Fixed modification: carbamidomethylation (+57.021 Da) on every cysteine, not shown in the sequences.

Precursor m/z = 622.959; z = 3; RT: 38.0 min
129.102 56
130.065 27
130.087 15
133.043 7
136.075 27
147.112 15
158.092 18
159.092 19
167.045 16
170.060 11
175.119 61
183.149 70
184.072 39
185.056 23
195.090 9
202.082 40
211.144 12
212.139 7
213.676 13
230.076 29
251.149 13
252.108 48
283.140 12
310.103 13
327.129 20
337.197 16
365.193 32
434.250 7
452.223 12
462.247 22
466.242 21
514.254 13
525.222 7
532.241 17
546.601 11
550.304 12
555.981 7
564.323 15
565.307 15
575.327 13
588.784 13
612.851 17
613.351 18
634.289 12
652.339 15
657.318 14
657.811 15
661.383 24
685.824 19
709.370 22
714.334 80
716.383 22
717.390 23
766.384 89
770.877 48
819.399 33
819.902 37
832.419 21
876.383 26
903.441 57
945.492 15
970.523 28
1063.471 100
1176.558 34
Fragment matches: y1 = 175.119, y4 = 466.242, y5 = 565.307, y6 = 652.339, y7 = 709.370, y8 = 766.384, y9 = 903.441, y9++ = 452.223, y10 = 1063.471, y10++ = 532.241, y11 = 1176.558, y11++ = 588.784, y12++ = 657.318, y13++ = 685.824, y14++ = 714.334, y15++ = 770.877, y15+++ = 514.254, y16++ = 819.399, y16+++ = 546.601, b2 = 230.076, b3 = 327.129, y1-NH3 = 158.092, b3-NH3 = 310.103, a2 = 202.082, int PL-CO = 183.149, int PL = 211.144, int HI = 251.149, int GGH = 252.108, int LGGH = 365.193, int PLGGH = 462.247, int PLGGHI = 575.327, imm(C(cam)) = 133.043, y16++ M+1 = 819.902
Assignment: NDPLGGHICHGGSVGFSR
Certainty: very high
Mods: only the fixed ones
Molecular formula: C78H119N27O25S
Calculated mass: 1865.8591 Da
Bonds covered: 14 of 17
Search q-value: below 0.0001
Precursor neutral mass: 1865.855 Da
Order not shown by the fragments: N1-D2, G15-S17

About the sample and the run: Source species: Dreissena polymorpha. The protein sample was treated with trypsin for digestion. What were the spectra measured on? Q Exactive.